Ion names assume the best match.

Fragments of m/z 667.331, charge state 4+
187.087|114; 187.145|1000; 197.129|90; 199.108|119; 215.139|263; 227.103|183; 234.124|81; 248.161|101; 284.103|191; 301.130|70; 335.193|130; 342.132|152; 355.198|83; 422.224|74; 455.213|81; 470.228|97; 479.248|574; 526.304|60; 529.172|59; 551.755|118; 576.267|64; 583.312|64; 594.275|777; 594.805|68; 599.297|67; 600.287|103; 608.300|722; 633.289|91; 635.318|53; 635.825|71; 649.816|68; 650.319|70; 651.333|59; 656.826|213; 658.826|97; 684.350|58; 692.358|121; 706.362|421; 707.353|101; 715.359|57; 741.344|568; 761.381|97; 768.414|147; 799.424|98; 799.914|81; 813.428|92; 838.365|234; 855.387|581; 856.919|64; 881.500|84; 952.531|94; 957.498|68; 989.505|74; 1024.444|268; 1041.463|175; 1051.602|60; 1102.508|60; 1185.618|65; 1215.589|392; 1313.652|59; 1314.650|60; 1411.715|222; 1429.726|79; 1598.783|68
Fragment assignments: 248.161 = y2 +TK | 335.193 = y3 +S | 422.224 = y4 +S | 479.248 = y5 +G | 594.275 = y6 +D | 741.344 = y7 +F | 855.387 = y8 +N | 1041.463 = y9 +W | 215.139 = b2 +TL | 658.826 = b11++ | 1429.726 = b12 +L | 813.428 = b14++ +PV | 576.267 = y6-H2O | 838.365 = y8-NH3 | 1024.444 = y9-NH3 | 197.129 = b2-H2O | 957.498 = b8-H2O | 649.816 = b11-H2O++ | 1411.715 = b12-H2O | 706.362 = b12-H2O++ | 187.145 = a2 | 199.108 = internal PE-CO | 227.103 = internal PE | 301.130 = internal WN | 342.132 = internal PED | 355.198 = internal PEK | 455.213 = internal PEDL | 470.228 = internal PEKD | 633.289 = internal PEKDY | 651.333 = internal PEDLPV | 761.381 = internal PEKDYK | 650.319 = b11-H2O++ iso1
Best match: TLPEKDYKPEDLPVWNFDGSSTK
ID confidence: very strong
Cleavages seen: 11 of 22
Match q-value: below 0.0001
Source protein: Glutamine synthetase (FUG_LOCUS35025, A0A2H3FFJ6)
Location: 43-65

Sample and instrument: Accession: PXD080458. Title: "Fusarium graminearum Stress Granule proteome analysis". The origin of the sample is Fusarium graminearum. Experimental condition: extract: stress granule-enriched fraction. Cleavage enzyme: trypsin. Instrument used: Q Exactive.